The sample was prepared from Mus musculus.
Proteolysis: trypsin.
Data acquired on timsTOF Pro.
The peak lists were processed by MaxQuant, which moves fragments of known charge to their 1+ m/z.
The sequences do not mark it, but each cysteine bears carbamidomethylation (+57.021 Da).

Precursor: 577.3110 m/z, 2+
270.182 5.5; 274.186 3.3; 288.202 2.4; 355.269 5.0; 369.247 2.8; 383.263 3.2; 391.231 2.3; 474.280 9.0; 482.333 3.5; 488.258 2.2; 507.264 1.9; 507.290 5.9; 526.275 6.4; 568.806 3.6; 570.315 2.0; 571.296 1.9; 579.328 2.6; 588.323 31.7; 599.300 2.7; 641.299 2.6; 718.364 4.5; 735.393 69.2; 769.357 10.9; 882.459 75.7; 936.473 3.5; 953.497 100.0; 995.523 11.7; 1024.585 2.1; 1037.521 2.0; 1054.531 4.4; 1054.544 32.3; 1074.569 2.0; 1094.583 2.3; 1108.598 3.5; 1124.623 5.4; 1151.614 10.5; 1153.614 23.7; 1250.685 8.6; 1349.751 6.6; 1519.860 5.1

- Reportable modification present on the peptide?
  Nope.

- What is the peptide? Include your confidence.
  VTAFFNWLR
Reliability: 0.99

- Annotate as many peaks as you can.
  288.202 -> y2+ +LR | 474.280 -> y3+ +W | 588.323 -> y4+ +N | 735.393 -> y5+ +F | 882.459 -> y6+ +F | 953.497 -> y7+ +A | 1054.544 -> y8+ +T | 570.315 -> y4-H2O+ | 571.296 -> y4-NH3+ | 718.364 -> y5-NH3+ | 936.473 -> y7-NH3+ | 1037.521 -> y8-NH3+ | 1153.614 -> p+